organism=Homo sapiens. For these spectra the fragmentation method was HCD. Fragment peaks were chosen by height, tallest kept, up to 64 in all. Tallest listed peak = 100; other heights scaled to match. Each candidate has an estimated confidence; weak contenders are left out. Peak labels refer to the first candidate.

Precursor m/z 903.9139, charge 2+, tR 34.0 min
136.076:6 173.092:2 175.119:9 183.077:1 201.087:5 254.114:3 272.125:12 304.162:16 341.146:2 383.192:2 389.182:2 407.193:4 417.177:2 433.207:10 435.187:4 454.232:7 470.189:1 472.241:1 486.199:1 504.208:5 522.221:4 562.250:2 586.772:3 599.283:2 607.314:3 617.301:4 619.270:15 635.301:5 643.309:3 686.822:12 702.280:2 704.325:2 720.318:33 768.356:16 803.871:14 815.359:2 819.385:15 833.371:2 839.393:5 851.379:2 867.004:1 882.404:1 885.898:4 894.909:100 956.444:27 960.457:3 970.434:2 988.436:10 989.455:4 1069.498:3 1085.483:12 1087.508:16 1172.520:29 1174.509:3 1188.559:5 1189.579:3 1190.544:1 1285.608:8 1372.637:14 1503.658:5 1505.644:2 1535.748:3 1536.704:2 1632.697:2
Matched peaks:
- imm Y, 136.076
- a2, 173.092
- y1, 175.119
- b2-H2O, 183.077
- b2, 201.087
- b3-H2O, 254.114
- b3, 272.125
- y2, 304.162
- a4, 407.193
- b4-H2O, 417.177
- y3, 433.207
- b4, 435.187
- b5-H2O, 504.208
- b5, 522.221
- y4, 562.250
- y10++, 586.772
- a6, 607.314
- b6-H2O, 617.301
- y5, 619.270
- b6, 635.301
- y11++, 643.309
- y12++, 686.822
- b7-H2O, 704.325
- y6, 720.318
- y13++, 768.356
- y14++, 803.871
- y7, 819.385
- b8-H2O, 833.371
- y15++, 839.393
- b8, 851.379
- prec-H2O++, 894.909
- y8, 956.444
- b9-H2O, 970.434
- b9, 988.436
- b10-H2O, 1069.498
- y9, 1085.483
- b10, 1087.508
- y10, 1172.520
- b11, 1188.559
- y11, 1285.608
- y12, 1372.637
- b14, 1503.658
- b15, 1632.697
Rank 1: EAAYSLSEHVTGEEER [0.99]
Modifications: none
Share of listed intensity explained: 90%
Protein: Integrin alpha-9 (ITGA9, Q13797)
Residues: 576-591
Species: Homo sapiens